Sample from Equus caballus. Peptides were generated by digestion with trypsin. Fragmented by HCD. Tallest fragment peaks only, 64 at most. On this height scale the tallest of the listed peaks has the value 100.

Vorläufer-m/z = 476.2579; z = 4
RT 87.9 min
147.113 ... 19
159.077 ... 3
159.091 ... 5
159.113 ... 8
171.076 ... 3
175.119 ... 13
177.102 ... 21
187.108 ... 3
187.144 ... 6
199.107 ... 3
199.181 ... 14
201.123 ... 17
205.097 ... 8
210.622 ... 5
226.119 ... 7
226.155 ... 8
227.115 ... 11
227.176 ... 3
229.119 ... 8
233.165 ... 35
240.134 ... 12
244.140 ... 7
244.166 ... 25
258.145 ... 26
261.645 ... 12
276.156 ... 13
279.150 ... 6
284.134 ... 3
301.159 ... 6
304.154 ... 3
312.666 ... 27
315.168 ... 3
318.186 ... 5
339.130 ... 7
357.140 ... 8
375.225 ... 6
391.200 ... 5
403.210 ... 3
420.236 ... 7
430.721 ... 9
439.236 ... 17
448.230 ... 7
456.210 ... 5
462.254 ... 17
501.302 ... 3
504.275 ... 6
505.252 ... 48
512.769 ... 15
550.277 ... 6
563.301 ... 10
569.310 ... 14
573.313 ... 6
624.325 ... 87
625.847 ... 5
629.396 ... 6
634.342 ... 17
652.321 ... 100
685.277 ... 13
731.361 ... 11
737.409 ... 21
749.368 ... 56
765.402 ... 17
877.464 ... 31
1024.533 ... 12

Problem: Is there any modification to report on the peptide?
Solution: Nope.

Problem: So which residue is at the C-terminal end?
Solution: That is lysine (K).

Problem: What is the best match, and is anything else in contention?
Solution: SRGFGFILFKDATSVEK (prob. 0.99)

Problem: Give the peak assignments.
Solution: 147.113 y1 | 159.113 int(SV-CO) | 177.102 int(GF-CO) | 187.108 int(SV) | 199.181 int(IL-CO) | 201.123 int(VE-CO) | 205.097 int(GF) | 227.115 b2-NH3 | 227.176 int(IL) | 229.119 int(VE) | 244.140 b2 | 258.145 y2-H2O | 276.156 y2 | 284.134 b3-NH3 | 301.159 b3 | 315.168 int(KDA) | 375.225 y3 | 391.200 int(FKD) | 420.236 a4 | 430.721 y8-NH3++ | 439.236 y8++ | 448.230 b4 | 462.254 y4 | 504.275 b9-H2O++ | 505.252 b5 | 512.769 y9++ | 563.301 y5 | 569.310 y10++ | 624.325 a6 | 625.847 y11++ | 634.342 y6 | 652.321 b6 | 731.361 y7-H2O | 737.409 a7 | 749.368 y7 | 765.402 b7 | 877.464 y8 | 1024.533 y9

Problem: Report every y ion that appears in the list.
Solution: y1, y2, y3, y4, y5, y6, y7, y8, y9, y10 and y11.